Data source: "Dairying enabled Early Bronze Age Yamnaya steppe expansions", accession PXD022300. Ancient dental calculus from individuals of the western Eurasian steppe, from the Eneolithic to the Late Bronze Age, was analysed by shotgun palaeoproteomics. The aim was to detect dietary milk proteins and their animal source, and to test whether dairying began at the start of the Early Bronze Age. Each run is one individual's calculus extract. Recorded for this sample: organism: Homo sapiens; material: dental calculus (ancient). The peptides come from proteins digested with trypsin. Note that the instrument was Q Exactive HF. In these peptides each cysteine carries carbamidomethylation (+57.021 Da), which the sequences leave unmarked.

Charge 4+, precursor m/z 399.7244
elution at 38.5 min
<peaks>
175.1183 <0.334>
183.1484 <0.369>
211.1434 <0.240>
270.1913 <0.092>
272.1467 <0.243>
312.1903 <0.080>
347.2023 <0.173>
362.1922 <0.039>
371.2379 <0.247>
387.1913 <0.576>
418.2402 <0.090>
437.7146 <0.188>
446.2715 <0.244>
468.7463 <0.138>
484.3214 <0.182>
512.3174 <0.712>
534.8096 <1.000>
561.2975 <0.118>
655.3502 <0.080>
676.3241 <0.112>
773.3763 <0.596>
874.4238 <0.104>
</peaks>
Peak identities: y(1) at 175.1183, internal LP-CO at 183.1484, internal LP at 211.1434, b(2) at 270.1913, y(4)-H2O++ at 272.1467, internal PLT at 312.1903, y(9)+++ at 362.1922, a(3) at 371.2379, y(6)++ at 387.1913, y(7)++ at 437.7146, a(4) at 484.3214, b(4) at 512.3174, y(4) at 561.2975, y(5) at 676.3241, y(6) at 773.3763, y(7) at 874.4238
Peptide call: RLELPLTPDEKER [99%]
Theoretical neutral mass: 1594.8679 Da; Mass error: +0.4 ppm; Residues the ladder does not order: R1-L2, E3-L4, P5-L6, E10-E12